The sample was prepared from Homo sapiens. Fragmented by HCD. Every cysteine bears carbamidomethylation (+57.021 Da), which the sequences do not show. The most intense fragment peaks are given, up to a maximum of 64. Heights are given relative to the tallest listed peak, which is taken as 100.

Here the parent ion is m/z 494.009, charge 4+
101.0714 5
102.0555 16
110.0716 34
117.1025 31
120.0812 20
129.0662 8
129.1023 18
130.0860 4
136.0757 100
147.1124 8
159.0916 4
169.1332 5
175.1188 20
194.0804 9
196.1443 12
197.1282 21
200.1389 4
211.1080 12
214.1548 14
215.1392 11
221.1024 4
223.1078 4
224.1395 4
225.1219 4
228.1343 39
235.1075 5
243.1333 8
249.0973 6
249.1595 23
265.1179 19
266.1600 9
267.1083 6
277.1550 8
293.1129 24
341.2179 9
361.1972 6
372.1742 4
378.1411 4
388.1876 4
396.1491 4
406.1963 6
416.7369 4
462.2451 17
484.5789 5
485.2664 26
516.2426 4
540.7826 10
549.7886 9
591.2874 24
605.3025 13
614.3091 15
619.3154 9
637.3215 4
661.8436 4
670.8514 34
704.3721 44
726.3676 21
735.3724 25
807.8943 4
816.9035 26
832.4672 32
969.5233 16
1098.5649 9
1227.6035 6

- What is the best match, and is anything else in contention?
  VQIYELEEHKIETWR
Conf.: 0.99
Lower-ranked matches: none close

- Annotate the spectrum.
  101.0714 = immonium Q, 102.0555 = immonium E, 110.0716 = immonium H, 136.0757 = immonium Y, 159.0916 = immonium W, 175.1188 = y1, 200.1389 = a2, 211.1080 = b2-NH3, 215.1392 = int. EL-CO, 225.1219 = int. EL-H2O, 228.1343 = b2, 243.1333 = int. EL, 249.0973 = int. EH-H2O, 249.1595 = int. IY-CO, 265.1179 = int. YE-CO, 266.1600 = int. HK, 267.1083 = int. EH, 277.1550 = int. IY, 293.1129 = int. YE, 341.2179 = b3, 361.1972 = y2, 372.1742 = int. ELE, 378.1411 = int. EEH-H2O, 388.1876 = int. IYE-H2O, 396.1491 = int. EEH, 406.1963 = int. IYE, 416.7369 = y6++, 462.2451 = y3, 485.2664 = y7++, 540.7826 = y8-H2O++, 549.7886 = y8++, 591.2874 = y4, 605.3025 = y9-H2O++, 614.3091 = y9++, 661.8436 = y10-H2O++, 670.8514 = y10++, 704.3721 = y5, 726.3676 = y11-H2O++, 735.3724 = y11++, 807.8943 = y12-H2O++, 816.9035 = y12++, 832.4672 = y6, 969.5233 = y7, 1098.5649 = y8, 1227.6035 = y9

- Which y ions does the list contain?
  y1, y2, y3, y4, y5, y6, y7, y8, y9, y10, y11 and y12.

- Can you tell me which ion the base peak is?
  Peak m/z 136.0757 -> immonium Y: the immonium ion of tyrosine.

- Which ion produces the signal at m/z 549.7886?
  Identity of m/z 549.7886: y8++ - the last 8 residues (EHKIETWR), charge 2+.